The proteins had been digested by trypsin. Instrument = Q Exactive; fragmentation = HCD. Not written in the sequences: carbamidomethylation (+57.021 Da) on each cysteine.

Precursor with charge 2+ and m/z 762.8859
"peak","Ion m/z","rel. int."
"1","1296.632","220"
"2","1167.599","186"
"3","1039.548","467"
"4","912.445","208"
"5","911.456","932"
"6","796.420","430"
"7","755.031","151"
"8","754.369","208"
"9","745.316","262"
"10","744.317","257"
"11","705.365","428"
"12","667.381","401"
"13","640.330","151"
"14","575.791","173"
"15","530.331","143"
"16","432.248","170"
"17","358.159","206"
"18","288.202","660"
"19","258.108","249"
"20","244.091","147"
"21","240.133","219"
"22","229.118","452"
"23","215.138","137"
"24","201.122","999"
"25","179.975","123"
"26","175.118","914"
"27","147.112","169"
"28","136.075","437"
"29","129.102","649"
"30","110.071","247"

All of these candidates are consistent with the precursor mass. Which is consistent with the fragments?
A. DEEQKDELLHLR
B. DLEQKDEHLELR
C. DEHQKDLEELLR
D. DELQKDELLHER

B: DLEQKDEHLELR.

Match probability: 99%
Labelled peaks: 201.122 a2, 911.456 y7, 175.118 y1, 288.202 y2, 1039.548 y8, 229.118 b2, 796.420 y6, 705.365 y11^2, 667.381 y5, 258.108 internal EQ, 110.071 immonium H, 1296.632 y10, 754.369 precursor-17^2, 358.159 b3, 1167.599 y9, 575.791 y9-17^2, 640.330 y10-17^2, 530.331 y4